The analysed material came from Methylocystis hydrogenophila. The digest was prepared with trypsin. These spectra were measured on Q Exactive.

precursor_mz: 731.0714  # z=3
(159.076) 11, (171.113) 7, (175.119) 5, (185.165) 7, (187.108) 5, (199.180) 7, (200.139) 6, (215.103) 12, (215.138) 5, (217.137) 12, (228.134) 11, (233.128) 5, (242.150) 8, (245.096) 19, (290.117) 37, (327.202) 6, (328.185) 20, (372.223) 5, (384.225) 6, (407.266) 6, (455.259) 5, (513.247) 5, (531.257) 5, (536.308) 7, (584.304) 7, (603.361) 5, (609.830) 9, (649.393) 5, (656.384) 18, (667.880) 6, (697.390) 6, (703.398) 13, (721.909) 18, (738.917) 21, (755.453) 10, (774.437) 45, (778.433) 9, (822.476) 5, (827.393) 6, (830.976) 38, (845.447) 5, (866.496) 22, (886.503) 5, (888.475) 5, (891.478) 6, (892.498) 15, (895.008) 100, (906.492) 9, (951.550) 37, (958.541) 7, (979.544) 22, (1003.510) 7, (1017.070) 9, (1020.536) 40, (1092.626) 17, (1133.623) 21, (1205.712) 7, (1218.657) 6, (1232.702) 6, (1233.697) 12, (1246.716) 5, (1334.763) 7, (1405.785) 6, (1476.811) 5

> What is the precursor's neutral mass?
The expression (m/z − 1.00728) × 3 evaluates to 2190.192 Da.

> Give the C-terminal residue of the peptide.
It is lysine (K).

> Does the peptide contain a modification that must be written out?
None to report.

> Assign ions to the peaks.
y3 = 372.223, y6 = 656.384, y7 = 755.453, y9 = 979.544, y10 = 1092.626, y11 = 1205.712, y11²⁺ = 603.361, y12 = 1334.763, y12²⁺ = 667.880, y13 = 1405.785, y13²⁺ = 703.398, y14²⁺ = 738.917, y15²⁺ = 774.437, y16²⁺ = 830.976, y17²⁺ = 866.496, y18²⁺ = 895.008, y19²⁺ = 951.550, y20²⁺ = 1017.070, b2 = 159.076, b3 = 290.117, b6 = 531.257, b6-H2O = 513.247, internal LG = 171.113, internal VGA = 228.134, internal LGA = 242.150, internal ALAA = 327.202

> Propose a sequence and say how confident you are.
#1 SAMLGALAAAEIISHVGARPQK, 0.99

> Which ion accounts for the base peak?
That's y18²⁺ at m/z 895.008, in other words the last 18 residues (GALAAAEIISHVGARPQK), charge 2+.